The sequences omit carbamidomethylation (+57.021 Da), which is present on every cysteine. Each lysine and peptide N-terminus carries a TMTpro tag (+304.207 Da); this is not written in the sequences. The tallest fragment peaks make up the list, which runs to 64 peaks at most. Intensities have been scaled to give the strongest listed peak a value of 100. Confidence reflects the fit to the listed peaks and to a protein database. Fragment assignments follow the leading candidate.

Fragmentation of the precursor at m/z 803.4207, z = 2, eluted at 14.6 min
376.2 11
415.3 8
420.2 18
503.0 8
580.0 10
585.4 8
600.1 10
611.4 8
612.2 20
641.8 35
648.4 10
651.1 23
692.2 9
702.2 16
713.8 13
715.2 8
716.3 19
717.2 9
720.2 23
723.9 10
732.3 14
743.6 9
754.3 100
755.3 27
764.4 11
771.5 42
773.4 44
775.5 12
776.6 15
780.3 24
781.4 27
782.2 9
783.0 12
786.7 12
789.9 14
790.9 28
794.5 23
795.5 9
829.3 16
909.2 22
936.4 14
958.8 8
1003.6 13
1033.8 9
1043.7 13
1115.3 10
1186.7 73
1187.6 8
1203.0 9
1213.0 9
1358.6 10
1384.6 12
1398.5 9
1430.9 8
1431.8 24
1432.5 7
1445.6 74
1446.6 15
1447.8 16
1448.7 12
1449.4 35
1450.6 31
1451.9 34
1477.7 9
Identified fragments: y5 = 648.4 | y9 = 1115.3 | y10 = 1186.7 | b1 = 420.2 | b4 = 720.2 | b10 = 1431.8 | precursor-18^2+ = 794.5
Top candidate: DATQHTQTLMR
Posterior probability: 99%
Not ruled out: none found
Mods: only the fixed ones
Elemental formula: C60[13C]7H113N19[15N]2O22S
Precursor mass error: +0.2 ppm
Explained intensity: 15%
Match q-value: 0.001
From protein: Peroxisomal acyl-coenzyme A oxidase 2 (Acox2, Q9QXD1)
Protein positions: 513-523
Stretches of unproven order: T3-Q4, H5-T6, Q7-M10

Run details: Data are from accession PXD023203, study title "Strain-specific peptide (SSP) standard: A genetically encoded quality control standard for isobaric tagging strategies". Source species: Mus musculus. Sample details: material: liver; mixed channels: liver from 8 mouse strains (129S1/SvImJ, A/J, C57BL/6J, CAST/EiJ, NOD/ShiLtJ, NZO/HlLtJ, PWK/PhJ, WSB/EiJ). Protease for the digest: trypsin. Instrument: Orbitrap Eclipse, CID. Fragment tolerance: 0.5 m/z.